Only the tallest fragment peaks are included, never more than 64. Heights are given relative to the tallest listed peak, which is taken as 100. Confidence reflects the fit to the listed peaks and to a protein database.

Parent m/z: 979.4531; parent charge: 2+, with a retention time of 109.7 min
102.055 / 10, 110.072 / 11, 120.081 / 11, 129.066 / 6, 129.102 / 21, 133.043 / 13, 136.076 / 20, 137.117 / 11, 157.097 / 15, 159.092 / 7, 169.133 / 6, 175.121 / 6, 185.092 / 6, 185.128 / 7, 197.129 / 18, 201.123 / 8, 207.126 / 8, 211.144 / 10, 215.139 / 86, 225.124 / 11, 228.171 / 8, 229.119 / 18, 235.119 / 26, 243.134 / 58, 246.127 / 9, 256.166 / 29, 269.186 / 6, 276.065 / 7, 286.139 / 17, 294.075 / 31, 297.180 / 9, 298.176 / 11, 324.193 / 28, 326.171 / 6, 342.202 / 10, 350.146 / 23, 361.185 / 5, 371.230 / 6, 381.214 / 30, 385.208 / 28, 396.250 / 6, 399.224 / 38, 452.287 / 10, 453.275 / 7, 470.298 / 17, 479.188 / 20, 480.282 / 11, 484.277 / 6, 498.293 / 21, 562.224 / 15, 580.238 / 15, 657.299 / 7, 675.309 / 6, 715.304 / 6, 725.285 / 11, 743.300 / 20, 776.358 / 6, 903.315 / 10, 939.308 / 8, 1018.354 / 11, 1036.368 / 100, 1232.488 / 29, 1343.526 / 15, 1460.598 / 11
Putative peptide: EIVGVVEPVPHDETYC[Carbamidomethyl]D (high, 99%)
Modifications: carbamidomethylation on C16
Monoisotopic mass: 1956.8775 Da
Mass error: +7.2 ppm
Share of listed intensity explained: 80%
Protein match: Angiotensin-converting enzyme 2 (ACE2, Q9BYF1)
Position in protein: 483-499
Protein's organism: Homo sapiens
Precursor neutral mass: 1956.892 Da
Residues whose order the peaks leave open: E1-I2, V6-E7, P8-V9, H11-Y15, C16-D17
Identified fragments:
a1: 102.055
imm H: 110.072
internal VG-28: 129.102
imm C(cam): 133.043
imm Y: 136.076
internal VG: 157.097
internal PV-28: 169.133
internal PV: 197.129
internal VE-28: 201.123
internal PH-28: 207.126
a2: 215.139
b2-18: 225.124
internal VE: 229.119
internal PH: 235.119
b2: 243.134
internal VGV: 256.166
y2-18: 276.065
y2: 294.075
b3-18: 324.193
internal VEP: 326.171
b3: 342.202
internal PHD: 350.146
a4: 371.230
b4-18: 381.214
internal GVVE: 385.208
b4: 399.224
a5: 470.298
internal PHDE: 479.188
b5-18: 480.282
b5: 498.293
internal PHDET: 580.238
internal PVPHDE: 675.309
internal PHDETY: 743.300
y7: 939.308
y8-18: 1018.354
y8: 1036.368
y10: 1232.488
y11-18: 1343.526
y12: 1460.598

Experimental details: In terms of species, the sample is from Homo sapiens. Sample details: material: breast tumour tissue (FFPE) spiked with super-SILAC mix. Peptides were fragmented with HCD.